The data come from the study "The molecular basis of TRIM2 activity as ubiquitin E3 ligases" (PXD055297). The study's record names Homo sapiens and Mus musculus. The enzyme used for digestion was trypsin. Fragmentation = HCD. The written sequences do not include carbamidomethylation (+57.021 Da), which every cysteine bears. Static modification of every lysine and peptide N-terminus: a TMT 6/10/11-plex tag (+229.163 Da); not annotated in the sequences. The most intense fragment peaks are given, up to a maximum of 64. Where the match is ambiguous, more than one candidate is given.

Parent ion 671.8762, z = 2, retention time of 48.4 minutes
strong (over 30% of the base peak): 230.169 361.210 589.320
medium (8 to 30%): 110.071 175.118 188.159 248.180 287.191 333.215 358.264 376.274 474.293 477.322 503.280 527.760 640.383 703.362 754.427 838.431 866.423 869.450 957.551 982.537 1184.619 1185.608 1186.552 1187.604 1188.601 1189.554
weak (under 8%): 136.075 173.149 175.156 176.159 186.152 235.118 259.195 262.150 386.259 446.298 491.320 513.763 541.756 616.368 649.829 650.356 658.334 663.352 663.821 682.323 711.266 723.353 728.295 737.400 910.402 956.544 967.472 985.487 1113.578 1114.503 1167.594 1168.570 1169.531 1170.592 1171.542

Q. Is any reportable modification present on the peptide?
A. None to report.

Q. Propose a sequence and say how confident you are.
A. MLDNYTK
Posterior probability: 0.99

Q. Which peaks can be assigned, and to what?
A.
| m/z | ion |
|---|---|
| 376.274 | y1 |
| 477.322 | y2 |
| 640.383 | y3 |
| 754.427 | y4 |
| 869.450 | y5 |
| 982.537 | y6 |
| 361.210 | b1 |
| 474.293 | b2 |
| 589.320 | b3 |
| 703.362 | b4 |
| 866.423 | b5 |
| 967.472 | b6 |
| 358.264 | y1-H2O |
| 737.400 | y4-NH3 |
| 333.215 | a1 |
| 446.298 | a2 |
| 838.431 | a5 |
| 136.075 | Y immonium |
| 230.169 | cleaved tag |

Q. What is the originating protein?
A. Methylsterol monooxygenase 1 (Msmo1, Q9CRA4, Mus musculus), residues 40 to 46.

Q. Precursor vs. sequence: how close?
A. The deviation from the calculated m/z of 671.8757 is +0.8 ppm.